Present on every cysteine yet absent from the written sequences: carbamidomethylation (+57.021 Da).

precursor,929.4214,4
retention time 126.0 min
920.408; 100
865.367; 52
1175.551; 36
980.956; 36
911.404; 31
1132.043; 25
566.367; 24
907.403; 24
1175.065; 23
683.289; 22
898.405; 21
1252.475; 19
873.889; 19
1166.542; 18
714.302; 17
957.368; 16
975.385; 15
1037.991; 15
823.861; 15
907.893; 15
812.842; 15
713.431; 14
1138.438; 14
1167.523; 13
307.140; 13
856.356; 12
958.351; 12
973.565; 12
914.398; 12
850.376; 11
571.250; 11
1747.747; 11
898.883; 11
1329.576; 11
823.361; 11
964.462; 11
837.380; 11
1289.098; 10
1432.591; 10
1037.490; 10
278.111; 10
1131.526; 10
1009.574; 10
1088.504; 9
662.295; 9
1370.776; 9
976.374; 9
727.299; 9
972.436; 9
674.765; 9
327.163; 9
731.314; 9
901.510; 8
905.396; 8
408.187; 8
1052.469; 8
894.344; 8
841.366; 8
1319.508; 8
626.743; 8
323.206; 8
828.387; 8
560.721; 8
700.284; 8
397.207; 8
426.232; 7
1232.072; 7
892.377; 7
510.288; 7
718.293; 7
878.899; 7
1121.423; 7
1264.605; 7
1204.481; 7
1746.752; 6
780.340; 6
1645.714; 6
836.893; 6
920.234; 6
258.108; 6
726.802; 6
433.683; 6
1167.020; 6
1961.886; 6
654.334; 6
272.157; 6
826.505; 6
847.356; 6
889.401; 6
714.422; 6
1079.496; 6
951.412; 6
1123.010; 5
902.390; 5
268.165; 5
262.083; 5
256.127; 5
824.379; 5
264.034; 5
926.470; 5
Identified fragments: 307.140: y_2 +CK, 408.187: y_3 +T, 571.250: y_4 +Y, 700.284: y_5 +E, 828.387: y_6 +K, 1052.469: y_8 +SH, 1329.576: y_10 +YN, 1645.714: y_13 +STQ, 823.361: y_13++, 1746.752: y_14 +T, 873.889: y_14++, 980.956: y_16++ +TL, 1037.490: y_17++ +L, 1131.526: y_19++ +ST, 1175.065: y_20++ +S, 327.163: b_3 +TPQ, 714.302: b_7, 975.385: b_9 +CT, 1138.438: b_10 +Y, 1252.475: b_11 +N, 865.367: y_14-NH3++, 972.436: y_16-NH3++, 1079.496: y_18-NH3++, 1123.010: y_19-NH3++, 1166.542: y_20-NH3++, 957.368: b_9-H2O, 958.351: b_9-NH3, 1121.423: b_10-NH3, 823.861: y_13++ 13C, 1037.991: y_17++ 13C, 1747.747: y_14 13C
Candidate peptides:
#1 TPQNSADCTYNLSSTLTLTSTQYNSHKEYTCK isolated at M+1, probability 0.75
#2 something else, probability 0.25
Measured neutral mass: 3713.656 Da (M+1 peak)

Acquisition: Sample organism: Mus musculus. Conditions of this sample: material: embryonic stem cells; genotype: Usp7 knockout; treatment: anti-USP7 immunoprecipitation; extract: USP7 immunoprecipitate. enzyme=trypsin. What were the spectra measured on? Q Exactive Plus.